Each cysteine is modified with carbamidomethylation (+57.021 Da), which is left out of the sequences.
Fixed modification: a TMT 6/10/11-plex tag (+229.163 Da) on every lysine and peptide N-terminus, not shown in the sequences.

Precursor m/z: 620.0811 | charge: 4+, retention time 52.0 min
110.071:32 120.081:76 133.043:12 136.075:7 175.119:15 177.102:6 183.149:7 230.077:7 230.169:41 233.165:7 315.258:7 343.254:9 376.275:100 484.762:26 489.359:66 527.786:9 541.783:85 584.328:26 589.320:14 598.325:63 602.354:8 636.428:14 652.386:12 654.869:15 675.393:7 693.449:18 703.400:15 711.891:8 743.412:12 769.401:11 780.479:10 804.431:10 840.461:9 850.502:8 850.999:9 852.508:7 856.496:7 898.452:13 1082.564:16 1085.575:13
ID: GAMITHQNIINDCSGFIK (prob. 0.99)
Modified residues: only the fixed ones; Chemical formula: C102[13C]8H179N27[15N]2O31S2; Calculated mass: 2476.2972 Da; Species: Mus musculus; Measured neutral mass: 2476.295 Da; Order not fixed by the main ion series: G1-I4
Ion assignments: 376.28: y1; 541.78: b8++; 120.08: imm. F; 489.36: y2; 598.33: b9++; 230.17: cleaved tag; 110.07: imm. H; 484.76: b7++; 693.45: y4; 1082.56: b8; 703.40: b5; 654.87: b10++; 589.32: b9-H2O++; 636.43: y3; 133.04: imm. C(cam); 769.40: b12++; 780.48: y5; 840.46: b6; 711.89: b11++; 602.35: b4; 230.08: int(ND)

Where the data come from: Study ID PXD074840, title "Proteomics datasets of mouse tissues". This one is from Mus musculus. Experimental condition: strain: C57BL/6N; sex: male and female mixed in TMT set. The protein sample was treated with trypsin for digestion. The spectra come from Orbitrap Exploris 240, and fragmentation was by HCD.